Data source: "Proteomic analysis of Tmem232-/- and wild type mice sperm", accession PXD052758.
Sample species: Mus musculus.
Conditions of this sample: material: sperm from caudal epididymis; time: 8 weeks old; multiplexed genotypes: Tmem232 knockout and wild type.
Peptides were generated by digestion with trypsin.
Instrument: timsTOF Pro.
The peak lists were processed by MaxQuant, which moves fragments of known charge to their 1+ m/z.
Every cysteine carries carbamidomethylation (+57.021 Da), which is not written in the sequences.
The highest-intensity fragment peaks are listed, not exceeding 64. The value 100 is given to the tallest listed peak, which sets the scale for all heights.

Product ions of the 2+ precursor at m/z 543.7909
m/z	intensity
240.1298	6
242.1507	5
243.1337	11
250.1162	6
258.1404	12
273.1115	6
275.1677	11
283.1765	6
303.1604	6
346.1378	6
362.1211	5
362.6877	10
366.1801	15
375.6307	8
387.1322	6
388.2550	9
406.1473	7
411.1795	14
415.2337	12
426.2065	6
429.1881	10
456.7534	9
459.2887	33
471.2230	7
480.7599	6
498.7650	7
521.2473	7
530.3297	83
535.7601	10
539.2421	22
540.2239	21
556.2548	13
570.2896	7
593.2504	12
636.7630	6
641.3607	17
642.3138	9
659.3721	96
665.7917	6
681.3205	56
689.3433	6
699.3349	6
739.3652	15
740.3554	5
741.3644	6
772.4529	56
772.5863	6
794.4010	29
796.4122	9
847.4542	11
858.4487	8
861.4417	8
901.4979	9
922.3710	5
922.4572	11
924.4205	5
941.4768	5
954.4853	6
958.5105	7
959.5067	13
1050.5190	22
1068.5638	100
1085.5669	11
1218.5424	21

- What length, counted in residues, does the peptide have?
  10 residues.

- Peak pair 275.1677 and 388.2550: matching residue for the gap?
  The gap equals 113.0873 and corresponds to leucine or isoleucine (L/I), which has a residue mass of 113.0841.

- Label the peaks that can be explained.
  int(LQ) = 242.15; int(EL) = 243.13; y2-17 = 258.14; y2 = 275.17; y3 = 388.26; b4-17 = 411.18; y4 = 459.29; y5 = 530.33; b5-18 = 539.24; b5-17 = 540.22; y6-18 = 641.36; y6 = 659.37; b7-18 = 681.32; b7 = 699.33; y7 = 772.45; b8-18 = 794.40; y8 = 901.50; b9-18 = 922.46; y9-17 = 941.48; y9 = 958.51

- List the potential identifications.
  QGELEAALQK - 99%

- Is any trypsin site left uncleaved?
  None.

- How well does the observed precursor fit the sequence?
  m/z calculated: 543.7931. Resulting error: -4.1 ppm.